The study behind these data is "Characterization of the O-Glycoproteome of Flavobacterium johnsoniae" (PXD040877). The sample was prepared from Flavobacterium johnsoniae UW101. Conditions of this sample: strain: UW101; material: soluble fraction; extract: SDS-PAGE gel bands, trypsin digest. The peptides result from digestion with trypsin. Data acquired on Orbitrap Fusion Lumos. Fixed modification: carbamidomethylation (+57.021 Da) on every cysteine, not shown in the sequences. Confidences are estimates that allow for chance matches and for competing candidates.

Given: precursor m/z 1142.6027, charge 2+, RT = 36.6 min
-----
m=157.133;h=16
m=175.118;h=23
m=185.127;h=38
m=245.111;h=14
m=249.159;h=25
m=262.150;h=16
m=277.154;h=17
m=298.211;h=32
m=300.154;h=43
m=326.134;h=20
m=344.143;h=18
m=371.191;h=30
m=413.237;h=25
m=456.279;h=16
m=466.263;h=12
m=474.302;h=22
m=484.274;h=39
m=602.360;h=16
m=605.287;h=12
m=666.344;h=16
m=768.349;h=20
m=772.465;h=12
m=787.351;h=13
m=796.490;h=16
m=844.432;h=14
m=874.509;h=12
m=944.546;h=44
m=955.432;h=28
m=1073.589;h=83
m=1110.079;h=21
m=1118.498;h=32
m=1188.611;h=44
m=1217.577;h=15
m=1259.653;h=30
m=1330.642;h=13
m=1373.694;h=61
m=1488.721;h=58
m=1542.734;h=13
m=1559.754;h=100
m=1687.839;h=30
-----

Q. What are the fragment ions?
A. {"y1 +R": 175.118, "y2 +S": 262.150, "y4 +IV": 474.302, "y5 +Q": 602.360, "y7 +GI": 772.465, "y9 +AT": 944.546, "y10 +E": 1073.589, "y11 +D": 1188.611, "y12 +A": 1259.653, "y13 +N": 1373.694, "y14 +D": 1488.721, "y15 +A": 1559.754, "y16 +K": 1687.839, "y16²⁺": 844.432, "b2 +LA": 185.127, "b3 +L": 298.211, "b5 +AD": 484.274, "b8 +LKA": 796.490, "y15-NH3": 1542.734, "b5-H2O": 466.263, "a2": 157.133, "a5": 456.279, "int LAD": 300.154, "int ALAD": 371.191, "int LADL": 413.237}

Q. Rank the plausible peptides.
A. LALADLKADNADEATGIQIVSR, 0.99